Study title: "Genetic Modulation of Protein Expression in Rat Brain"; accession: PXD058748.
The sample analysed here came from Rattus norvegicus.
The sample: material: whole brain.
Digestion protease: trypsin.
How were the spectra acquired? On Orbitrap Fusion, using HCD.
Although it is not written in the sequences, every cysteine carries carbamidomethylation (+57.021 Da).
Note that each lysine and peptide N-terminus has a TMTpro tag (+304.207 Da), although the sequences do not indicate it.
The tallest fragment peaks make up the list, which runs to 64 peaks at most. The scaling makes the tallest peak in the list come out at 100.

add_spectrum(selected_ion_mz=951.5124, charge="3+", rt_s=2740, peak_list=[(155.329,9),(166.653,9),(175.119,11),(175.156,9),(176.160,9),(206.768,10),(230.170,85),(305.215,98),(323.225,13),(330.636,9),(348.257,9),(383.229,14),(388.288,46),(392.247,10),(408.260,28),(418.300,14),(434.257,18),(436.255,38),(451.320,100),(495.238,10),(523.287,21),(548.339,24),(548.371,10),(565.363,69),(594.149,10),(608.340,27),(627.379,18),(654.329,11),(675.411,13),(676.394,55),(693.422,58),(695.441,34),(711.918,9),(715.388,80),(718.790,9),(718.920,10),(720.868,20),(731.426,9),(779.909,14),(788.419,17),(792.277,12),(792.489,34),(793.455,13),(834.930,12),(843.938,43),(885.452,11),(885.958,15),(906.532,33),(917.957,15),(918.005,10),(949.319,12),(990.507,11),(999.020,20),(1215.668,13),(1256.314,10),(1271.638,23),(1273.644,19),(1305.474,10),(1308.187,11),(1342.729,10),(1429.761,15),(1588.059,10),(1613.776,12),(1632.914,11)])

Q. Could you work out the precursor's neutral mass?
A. Taking the proton mass 1.00728 off the m/z and then multiplying by 3 gives 2851.515 Da.

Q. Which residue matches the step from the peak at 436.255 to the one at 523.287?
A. Here the gap is 87.032, a match for serine (S) with its residue mass of 87.032.

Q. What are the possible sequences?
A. MSMKEVDEQM[Oxidation]LNVQNK (99%)

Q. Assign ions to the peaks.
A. 451.320: y1, 305.215: intact tag, 715.388: b7(2+), 565.363: y2, 693.422: y3, 676.394: y3-NH3, 843.938: b9(2+), 436.255: b1, 792.489: y4, 906.532: y5, 408.260: a1, 608.340: b5(2+), 548.339: y2-NH3, 523.287: b2, 1429.761: b7, 779.909: b8(2+), 1215.668: b5, 675.411: y3-H2O, 834.930: b9-H2O(2+), 654.329: b3

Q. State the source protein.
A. Tubulin beta-4B chain (Tubb4b, Q6P9T8), residues 321 to 336 (other genes whose proteins hold it: 5).

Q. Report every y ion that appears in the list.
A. y1, y2, y3, y4 and y5.

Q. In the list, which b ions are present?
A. b1, b2, b3, b5, b7, b8 and b9.